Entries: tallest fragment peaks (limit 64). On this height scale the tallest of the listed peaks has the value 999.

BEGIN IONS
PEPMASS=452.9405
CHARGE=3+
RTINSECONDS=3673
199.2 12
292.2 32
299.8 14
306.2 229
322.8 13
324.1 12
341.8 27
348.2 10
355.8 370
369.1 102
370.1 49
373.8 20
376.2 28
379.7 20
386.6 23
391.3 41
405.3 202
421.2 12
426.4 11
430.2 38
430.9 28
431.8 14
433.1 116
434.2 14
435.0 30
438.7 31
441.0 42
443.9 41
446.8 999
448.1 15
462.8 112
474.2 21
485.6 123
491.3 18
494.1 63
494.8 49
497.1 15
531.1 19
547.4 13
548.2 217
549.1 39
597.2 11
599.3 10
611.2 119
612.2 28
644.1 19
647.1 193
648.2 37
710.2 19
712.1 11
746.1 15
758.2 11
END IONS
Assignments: b3(2+) 306.2 | b4(2+) 355.8 | y1 376.2 | b5(2+) 405.3 | y2 433.1 | y2 iso1 434.2 | prec-H2O(3+) 446.8 | b6(2+) 462.8 | b2 474.2 | y3 548.2 | y3 iso1 549.1 | b3 611.2 | b3 iso1 612.2 | y4 647.1 | y4 iso1 648.2
Best candidate: [+229.1629]-MLHVVDGK[+229.1629]
Estimated probability: 98%
Source protein: Ubiquitin carboxyl-terminal hydrolase 32 (Usp32, F8VPZ3) | Residues: 119-126 | Residues whose order the peaks leave open: M1-L2

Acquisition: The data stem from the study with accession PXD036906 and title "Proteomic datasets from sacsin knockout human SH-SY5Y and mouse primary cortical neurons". The origin of the sample is Mus musculus. Proteolytic enzyme: trypsin. Ions fragmented via CID. The fragment scans are low resolution (about ±0.5 m/z).